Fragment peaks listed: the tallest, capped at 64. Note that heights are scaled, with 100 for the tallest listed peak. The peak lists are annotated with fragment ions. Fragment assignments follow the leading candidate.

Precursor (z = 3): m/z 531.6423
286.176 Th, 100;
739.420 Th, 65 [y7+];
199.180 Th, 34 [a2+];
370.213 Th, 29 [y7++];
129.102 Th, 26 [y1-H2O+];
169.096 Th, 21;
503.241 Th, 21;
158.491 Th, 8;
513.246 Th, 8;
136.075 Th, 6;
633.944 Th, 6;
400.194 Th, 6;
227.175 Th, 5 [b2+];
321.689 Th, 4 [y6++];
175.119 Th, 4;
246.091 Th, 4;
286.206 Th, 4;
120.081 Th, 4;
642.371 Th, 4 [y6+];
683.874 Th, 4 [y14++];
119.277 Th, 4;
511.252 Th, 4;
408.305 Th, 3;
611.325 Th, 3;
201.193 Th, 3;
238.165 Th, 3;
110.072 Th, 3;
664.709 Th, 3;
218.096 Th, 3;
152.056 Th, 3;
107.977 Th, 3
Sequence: LIEGTVAAVPPQGGRK - weak, 60%

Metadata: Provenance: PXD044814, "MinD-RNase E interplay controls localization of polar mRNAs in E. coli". The biological source of the sample is Escherichia coli. Experimental condition: strain: chi1488 (minicell-producing); material: minicells (cell poles); extract: anti-GFP pull-down of MS2-GFP-bound RNA, on-bead tryptic digest. Protease for the digest: trypsin. Instrument = Q Exactive Plus. Multiply charged fragments may be listed at their singly charged m/z, since the data were charge-deconvoluted.